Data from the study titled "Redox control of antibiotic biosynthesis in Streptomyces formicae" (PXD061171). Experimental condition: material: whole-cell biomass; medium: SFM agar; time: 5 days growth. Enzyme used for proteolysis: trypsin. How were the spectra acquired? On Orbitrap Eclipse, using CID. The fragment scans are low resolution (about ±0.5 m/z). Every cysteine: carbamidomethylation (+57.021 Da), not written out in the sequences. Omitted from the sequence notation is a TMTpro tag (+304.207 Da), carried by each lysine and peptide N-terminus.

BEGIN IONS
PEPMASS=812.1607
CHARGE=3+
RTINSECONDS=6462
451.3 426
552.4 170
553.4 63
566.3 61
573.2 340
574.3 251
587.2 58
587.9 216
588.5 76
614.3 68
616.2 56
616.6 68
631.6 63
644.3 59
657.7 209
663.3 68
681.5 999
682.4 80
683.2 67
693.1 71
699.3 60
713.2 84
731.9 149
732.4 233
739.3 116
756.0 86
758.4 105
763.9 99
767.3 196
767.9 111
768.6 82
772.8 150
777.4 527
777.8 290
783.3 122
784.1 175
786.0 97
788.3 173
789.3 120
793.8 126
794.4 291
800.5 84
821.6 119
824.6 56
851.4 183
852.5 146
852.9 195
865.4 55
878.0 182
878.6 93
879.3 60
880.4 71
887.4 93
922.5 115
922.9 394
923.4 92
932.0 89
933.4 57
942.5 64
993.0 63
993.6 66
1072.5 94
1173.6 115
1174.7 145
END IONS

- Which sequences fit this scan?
    DVLLLDVTPLSLGIETK - 99%

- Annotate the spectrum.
  451.3 -> y1, 552.4 -> y2, 553.4 -> y2 13C, 614.3 -> b3-18, 631.6 -> y9(2+), 663.3 -> y3-18, 681.5 -> y3, 682.4 -> y3 13C, 731.9 -> y11(2+), 777.4 -> y4-17, 794.4 -> y4, 851.4 -> y5, 1072.5 -> b7, 1173.6 -> b8

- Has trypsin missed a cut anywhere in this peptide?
  No.